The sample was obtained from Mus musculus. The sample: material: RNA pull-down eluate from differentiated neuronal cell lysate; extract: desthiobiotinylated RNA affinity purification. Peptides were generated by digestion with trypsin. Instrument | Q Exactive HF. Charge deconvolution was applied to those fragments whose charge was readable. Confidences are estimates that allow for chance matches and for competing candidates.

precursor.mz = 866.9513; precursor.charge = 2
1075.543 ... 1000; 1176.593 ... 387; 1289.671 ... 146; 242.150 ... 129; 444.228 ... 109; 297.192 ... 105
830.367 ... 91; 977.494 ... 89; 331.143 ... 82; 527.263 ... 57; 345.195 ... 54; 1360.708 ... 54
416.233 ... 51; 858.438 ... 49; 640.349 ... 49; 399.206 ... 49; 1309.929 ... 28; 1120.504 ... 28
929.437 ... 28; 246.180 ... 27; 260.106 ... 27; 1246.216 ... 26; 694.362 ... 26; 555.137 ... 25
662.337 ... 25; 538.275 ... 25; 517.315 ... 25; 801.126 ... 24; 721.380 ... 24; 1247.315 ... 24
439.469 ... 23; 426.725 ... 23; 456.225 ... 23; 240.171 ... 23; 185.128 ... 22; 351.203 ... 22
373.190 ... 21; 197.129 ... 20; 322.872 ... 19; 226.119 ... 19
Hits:
- LAGMALTPADW(+31.99)QTVVK (very weak)
Neutral mass: 1731.888 Da
Interpreted peaks:
ion	m/z
y2	246.18
y9	1075.54
y9++	538.28
y10	1176.59
y11	1289.67
y12	1360.71
b2	185.13
b3	242.15
b4	373.19
b5	444.23
b7-H2O	640.35
a4	345.20
a5	416.23
precursor-NH3++	858.44
int(AGM)	260.11
int(AGMA)	331.14